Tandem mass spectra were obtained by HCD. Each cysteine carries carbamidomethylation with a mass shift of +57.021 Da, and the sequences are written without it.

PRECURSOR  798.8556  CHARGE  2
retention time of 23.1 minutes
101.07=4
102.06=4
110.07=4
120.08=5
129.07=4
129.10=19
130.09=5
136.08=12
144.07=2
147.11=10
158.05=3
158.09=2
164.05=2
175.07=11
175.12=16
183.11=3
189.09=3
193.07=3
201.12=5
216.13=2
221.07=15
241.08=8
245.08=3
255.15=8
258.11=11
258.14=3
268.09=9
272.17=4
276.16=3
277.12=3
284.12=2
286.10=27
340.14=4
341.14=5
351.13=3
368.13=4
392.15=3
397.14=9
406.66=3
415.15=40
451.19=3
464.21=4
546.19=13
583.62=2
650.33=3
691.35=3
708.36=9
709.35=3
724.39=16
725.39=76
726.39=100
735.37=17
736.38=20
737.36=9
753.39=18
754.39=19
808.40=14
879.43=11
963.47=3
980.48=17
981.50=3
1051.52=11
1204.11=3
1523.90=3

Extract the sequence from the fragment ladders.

Given a precursor m/z of 798.8556 and a charge of 2+, the neutral mass equals 1595.697 Da.

Reading the y ions from the C-terminus, with water plus a proton (19.018) as the start:
y1 147.11: +128.09 = K
y2 276.16: +129.05 = E
y 650.33: +374.17 = a gap, left open
y 737.36: +87.03 = S
y 808.40: +71.04 = A
y 879.43: +71.03 = A
y 980.48: +101.05 = T
y 1051.52: +71.04 = A
The gap from the last y ion to the whole peptide (MH+) is 545.18, which corresponds to a gap, left open

The b series goes from the N-terminus, and its starting value is a proton (1.007):
b 286.10: +285.09 = a gap, left open
b 415.15: +129.05 = E
b 546.19: +131.04 = M

Reading, N- to C-terminus: [gap 285.09]EMATAAS[gap 374.17]EK (unresolved stretches are given as masses).

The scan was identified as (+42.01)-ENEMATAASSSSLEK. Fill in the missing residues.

The gap of 285.09 is (+42.01)-EN, calculated 285.096.
The gap of 374.17 is SSSL, calculated 374.180.
Its calculated mass is 1595.698 Da, and the precursor gives 1595.697.

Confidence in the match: 99%
Peak annotations: 102.06 immonium E, 129.10 y1-H2O, 130.09 y1-NH3, 144.07 a1, 147.11 y1, 258.11 a2, 258.14 y2-H2O, 268.09 b2-H2O, 276.16 y2, 286.10 b2, 397.14 b3-H2O, 415.15 b3, 546.19 b4, 650.33 y6, 737.36 y7, 808.40 y8, 879.43 y9, 963.47 y10-NH3, 980.48 y10, 1051.52 y11